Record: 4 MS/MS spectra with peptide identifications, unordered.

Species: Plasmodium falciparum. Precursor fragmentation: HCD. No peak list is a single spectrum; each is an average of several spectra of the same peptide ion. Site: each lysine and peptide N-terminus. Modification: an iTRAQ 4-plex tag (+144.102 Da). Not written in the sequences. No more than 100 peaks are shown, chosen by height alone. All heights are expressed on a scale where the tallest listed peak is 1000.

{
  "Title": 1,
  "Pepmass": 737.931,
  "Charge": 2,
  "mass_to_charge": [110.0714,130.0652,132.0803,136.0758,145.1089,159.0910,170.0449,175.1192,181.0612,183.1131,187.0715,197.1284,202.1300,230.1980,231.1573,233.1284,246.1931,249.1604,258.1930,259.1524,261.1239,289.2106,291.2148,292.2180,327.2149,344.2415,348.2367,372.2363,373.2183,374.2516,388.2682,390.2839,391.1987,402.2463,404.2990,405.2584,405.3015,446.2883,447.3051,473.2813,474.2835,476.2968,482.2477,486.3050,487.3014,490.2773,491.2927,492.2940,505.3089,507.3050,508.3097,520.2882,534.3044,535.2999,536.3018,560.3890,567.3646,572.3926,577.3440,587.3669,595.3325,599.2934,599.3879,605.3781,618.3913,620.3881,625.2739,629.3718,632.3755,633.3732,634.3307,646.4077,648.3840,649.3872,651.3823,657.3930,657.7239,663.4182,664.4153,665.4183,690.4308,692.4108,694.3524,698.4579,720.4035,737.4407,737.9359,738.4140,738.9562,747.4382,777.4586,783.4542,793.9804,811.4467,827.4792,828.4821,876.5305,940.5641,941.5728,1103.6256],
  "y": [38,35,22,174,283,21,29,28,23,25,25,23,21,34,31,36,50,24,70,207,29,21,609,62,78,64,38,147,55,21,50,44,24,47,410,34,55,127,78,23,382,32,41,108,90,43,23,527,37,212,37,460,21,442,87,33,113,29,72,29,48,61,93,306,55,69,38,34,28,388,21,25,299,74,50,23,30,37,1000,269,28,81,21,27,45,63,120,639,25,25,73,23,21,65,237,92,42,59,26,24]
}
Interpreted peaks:
291.2148  y1 +K
404.2990  y2 +L
567.3646  y3 +Y
664.4153  y4 +P
827.4792  y5 +Y
940.5641  y6 +L
1103.6256  y7 +Y
259.1524  b1 +N
372.2363  b2 +I
535.2999  b3 +Y
648.3840  b4 +L
811.4467  b5 +Y
646.4077  y4-H2O
231.1573  a1
344.2415  a2
507.3050  a3
620.3881  a4
783.4542  a5
737.9359  precursor^2
233.1284  internal YP-CO
261.1239  internal YP
136.0758  imm Y
145.1089  whole tag
292.2180  y1 M+1
405.3015  y2 M+1
508.3097  a3 M+1
536.3018  b3 M+1
649.3872  b4 M+1
665.4183  y4 M+1
828.4821  y5 M+1
941.5728  y6 M+1
Proposed peptide: NIYLYPYLK, secure
Formula: C68[13C]6H111N13[15N]2O16; Backbone bonds with an ion: 8 of 8; Residues whose order the peaks leave open: none

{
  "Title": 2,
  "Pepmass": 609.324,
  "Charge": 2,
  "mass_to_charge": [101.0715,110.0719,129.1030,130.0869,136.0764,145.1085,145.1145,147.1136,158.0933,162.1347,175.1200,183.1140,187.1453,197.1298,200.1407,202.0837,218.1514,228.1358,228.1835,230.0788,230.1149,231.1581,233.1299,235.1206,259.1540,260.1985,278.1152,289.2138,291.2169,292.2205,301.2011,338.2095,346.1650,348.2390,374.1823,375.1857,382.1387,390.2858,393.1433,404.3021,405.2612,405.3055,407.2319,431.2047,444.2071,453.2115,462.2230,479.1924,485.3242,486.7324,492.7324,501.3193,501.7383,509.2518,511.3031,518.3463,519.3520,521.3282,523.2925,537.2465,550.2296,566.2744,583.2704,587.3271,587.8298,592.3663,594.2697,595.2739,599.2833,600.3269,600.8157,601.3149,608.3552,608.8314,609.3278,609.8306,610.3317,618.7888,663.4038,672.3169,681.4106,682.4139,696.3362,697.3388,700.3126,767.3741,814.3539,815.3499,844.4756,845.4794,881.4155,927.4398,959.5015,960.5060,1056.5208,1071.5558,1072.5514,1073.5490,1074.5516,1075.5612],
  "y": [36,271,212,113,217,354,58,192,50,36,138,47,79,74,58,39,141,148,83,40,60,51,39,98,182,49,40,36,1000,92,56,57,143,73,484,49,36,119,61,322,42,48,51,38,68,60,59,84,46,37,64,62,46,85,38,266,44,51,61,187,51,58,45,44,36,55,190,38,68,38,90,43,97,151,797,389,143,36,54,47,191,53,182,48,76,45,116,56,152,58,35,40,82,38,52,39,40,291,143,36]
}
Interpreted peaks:
291.2169  y1 +K
404.3021  y2 +L
518.3463  y3 +N
681.4106  y4 +Y
844.4756  y5 +Y
959.5015  y6 +D
259.1540  b1 +N
374.1823  b2 +D
537.2465  b3 +Y
700.3126  b4 +Y
814.3539  b5 +N
927.4398  b6 +L
501.3193  y3-NH3
663.4038  y4-H2O
231.1581  a1
509.2518  a3
672.3169  a4
600.3269  precursor-H2O^2
600.8157  precursor-NH3^2
609.3278  precursor^2
136.0764  imm Y
145.1085  whole tag
292.2205  y1 M+1
375.1857  b2 M+1
405.3055  y2 M+1
519.3520  y3 M+1
601.3149  precursor-NH3^2 M+1
609.8306  precursor^2 M+1
610.3317  precursor^2 M+2
682.4139  y4 M+1
815.3499  b5 M+1
845.4794  y5 M+1
960.5060  y6 M+1
Proposed peptide: NDYYNLK, secure
Formula: C50[13C]6H84N12[15N]2O16; Backbone bonds with an ion: 6 of 6; Residues whose order the peaks leave open: none

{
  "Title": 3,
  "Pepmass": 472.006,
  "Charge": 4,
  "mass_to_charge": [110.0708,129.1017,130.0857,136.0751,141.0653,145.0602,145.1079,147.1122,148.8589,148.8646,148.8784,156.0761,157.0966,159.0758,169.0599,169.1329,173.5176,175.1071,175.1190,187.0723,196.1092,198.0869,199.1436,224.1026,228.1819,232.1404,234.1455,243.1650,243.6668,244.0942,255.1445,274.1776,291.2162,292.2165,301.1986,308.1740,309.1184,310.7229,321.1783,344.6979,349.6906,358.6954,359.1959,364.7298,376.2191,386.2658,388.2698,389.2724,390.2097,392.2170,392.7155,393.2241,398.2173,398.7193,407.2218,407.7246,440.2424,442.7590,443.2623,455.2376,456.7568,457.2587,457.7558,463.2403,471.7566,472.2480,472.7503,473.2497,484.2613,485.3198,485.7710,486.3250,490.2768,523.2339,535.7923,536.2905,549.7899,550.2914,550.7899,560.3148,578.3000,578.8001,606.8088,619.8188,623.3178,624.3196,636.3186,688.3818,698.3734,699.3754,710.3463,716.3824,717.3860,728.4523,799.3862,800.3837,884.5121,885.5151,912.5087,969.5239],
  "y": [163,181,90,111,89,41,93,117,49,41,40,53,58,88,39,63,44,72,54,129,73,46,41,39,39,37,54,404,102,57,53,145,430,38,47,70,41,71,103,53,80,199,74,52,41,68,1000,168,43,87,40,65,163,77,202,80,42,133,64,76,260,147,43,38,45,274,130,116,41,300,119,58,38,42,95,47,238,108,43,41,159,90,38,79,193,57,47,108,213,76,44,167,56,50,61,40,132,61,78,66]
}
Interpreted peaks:
291.2162  y1 +K
388.2698  y2 +P
485.3198  y3 +P
243.1650  y3^2
232.1404  b1 +S
716.3824  b6
358.6954  b6^2
407.2218  b7^2 +P
912.5087  b8 +V
456.7568  b8^2
969.5239  b9 +G
549.7899  b10^2 +E
578.3000  b11^2 +G
698.3734  b6-H2O
349.6906  b6-H2O^2
398.2173  b7-H2O^2
619.8188  b12-H2O^2
688.3818  a6
884.5121  a8
129.1017  internal VG-CO
141.0653  internal GT-H2O
145.0602  internal GS
157.0966  internal VG
159.0758  internal GT
169.0599  internal GE-H2O
187.0723  internal GE
244.0942  internal GEG
145.1079  whole tag
243.6668  y3^2 M+1
292.2165  y1 M+1
359.1959  b6^2 M+1
389.2724  y2 M+1
398.7193  b7-H2O^2 M+1
407.7246  b7^2 M+1
457.2587  b8^2 M+1
457.7558  b8^2 M+2
486.3250  y3 M+1
550.2914  b10^2 M+1
550.7899  b10^2 M+2
578.8001  b11^2 M+1
699.3754  b6-H2O M+1
717.3860  b6 M+1
885.5151  a8 M+1
Proposed peptide: SRSPGSPVGEGTGSPPK, secure
Formula: C74[13C]6H133N23[15N]2O27; Backbone bonds with an ion: 10 of 16; Residues whose order the peaks leave open: R2-S6, T12-S14

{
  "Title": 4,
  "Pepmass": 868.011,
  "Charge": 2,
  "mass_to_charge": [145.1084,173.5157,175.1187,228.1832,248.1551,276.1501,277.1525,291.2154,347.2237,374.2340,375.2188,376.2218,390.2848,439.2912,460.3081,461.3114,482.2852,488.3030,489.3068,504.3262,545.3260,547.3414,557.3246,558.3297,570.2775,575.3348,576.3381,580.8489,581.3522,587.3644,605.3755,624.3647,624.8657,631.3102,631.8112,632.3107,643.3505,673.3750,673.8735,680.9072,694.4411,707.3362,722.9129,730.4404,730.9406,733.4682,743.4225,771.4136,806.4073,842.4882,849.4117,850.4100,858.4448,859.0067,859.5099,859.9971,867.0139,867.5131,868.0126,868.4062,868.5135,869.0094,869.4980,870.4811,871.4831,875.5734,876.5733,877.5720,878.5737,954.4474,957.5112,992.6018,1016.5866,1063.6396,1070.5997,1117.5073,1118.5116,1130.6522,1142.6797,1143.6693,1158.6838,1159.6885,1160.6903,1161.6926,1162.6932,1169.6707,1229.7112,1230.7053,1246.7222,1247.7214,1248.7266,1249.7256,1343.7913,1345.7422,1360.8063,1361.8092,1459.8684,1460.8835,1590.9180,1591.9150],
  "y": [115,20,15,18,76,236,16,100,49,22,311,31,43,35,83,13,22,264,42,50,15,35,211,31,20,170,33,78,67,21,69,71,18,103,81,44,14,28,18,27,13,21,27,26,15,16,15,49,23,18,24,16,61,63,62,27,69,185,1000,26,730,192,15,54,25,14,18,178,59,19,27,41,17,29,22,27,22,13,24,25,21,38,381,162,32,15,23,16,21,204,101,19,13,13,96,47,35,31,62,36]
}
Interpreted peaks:
291.2154  y1 +K
390.2848  y2 +V
504.3262  y3 +N
605.3755  y4 +T
877.5720  y5 +K
992.6018  y6 +D
1063.6396  y7 +A
1160.6903  y8 +P
580.8489  y8^2
1247.7214  y9 +S
624.3647  y9^2
1360.8063  y10 +L
680.9072  y10^2
1459.8684  y11 +V
730.4404  y11^2
276.1501  b1 +M
375.2188  b2 +V
488.3030  b3 +L
575.3348  b4 +S
743.4225  b6 +PA
858.4448  b7 +D
1130.6522  b8 +K
1345.7422  b10 +TN
673.3750  b10^2
722.9129  b11^2 +V
587.3644  y4-H2O
1142.6797  y8-H2O
1143.6693  y8-NH3
1229.7112  y9-H2O
1343.7913  y10-NH3
557.3246  b4-H2O
248.1551  a1
347.2237  a2
460.3081  a3
547.3414  a4
859.0067  precursor-H2O^2
868.0126  precursor^2
771.4136  internal PADKTN
145.1084  whole tag
277.1525  b1 M+1
376.2218  b2 M+1
461.3114  a3 M+1
489.3068  b3 M+1
558.3297  b4-H2O M+1
576.3381  b4 M+1
581.3522  y8^2 M+1
624.8657  y9^2 M+1
673.8735  b10^2 M+1
730.9406  y11^2 M+1
859.5099  precursor-H2O^2 M+1
859.9971  precursor-H2O^2 M+2
868.5135  precursor^2 M+1
869.0094  precursor^2 M+2
869.4980  precursor^2 M+3
878.5737  y5 M+1
1161.6926  y8 M+1
1162.6932  y8 M+2
1230.7053  y9-H2O M+1
1248.7266  y9 M+1
1249.7256  y9 M+2
1361.8092  y10 M+1
1460.8835  y11 M+1
Proposed peptide: MVLSPADKTNVK, secure
Formula: C68[13C]9H135N18[15N]3O21S; Backbone bonds with an ion: 11 of 11; Residues whose order the peaks leave open: none